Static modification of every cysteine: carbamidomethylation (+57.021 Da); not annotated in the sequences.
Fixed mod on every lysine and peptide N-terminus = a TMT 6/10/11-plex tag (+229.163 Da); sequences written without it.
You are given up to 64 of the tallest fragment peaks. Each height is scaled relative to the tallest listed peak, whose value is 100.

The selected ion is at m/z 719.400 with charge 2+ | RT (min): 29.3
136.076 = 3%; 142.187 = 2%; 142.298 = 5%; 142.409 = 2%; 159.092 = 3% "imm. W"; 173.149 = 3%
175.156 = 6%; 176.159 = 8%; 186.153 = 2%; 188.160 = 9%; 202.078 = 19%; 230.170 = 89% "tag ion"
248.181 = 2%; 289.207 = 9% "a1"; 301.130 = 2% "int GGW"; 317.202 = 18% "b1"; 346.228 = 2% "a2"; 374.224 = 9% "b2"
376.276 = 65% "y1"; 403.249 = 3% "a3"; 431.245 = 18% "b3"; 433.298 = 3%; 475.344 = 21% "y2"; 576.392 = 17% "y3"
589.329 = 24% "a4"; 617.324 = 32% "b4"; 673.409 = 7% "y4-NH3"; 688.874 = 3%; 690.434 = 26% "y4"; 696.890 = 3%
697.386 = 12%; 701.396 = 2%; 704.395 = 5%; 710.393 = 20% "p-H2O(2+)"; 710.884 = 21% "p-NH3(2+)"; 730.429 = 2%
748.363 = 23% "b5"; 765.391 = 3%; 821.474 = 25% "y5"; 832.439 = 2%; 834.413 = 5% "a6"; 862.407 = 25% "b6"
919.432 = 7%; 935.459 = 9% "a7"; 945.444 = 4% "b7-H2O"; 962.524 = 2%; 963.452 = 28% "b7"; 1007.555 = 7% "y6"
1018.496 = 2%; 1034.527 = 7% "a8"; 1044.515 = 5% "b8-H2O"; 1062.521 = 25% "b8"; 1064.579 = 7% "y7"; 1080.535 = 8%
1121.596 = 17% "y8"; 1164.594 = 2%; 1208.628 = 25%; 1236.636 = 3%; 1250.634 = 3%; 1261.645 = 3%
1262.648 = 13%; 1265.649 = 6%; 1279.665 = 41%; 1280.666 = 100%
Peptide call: SGGWMNTVK (prob. 0.99)
Mods: only the fixed ones | Theoretical neutral mass: 1436.7852 Da | Measured neutral mass: 1436.785 Da | Order taken from the database: none

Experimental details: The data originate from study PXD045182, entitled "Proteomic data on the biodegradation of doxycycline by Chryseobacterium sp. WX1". Species sampled: Chryseobacterium sp. P567. Experimental condition: strain: WX1; material: cells; time: 24 h; medium: doxycycline degradation medium. Proteins were cut into peptides with trypsin. Mass spectrometer Orbitrap Exploris 480, fragmentation HCD.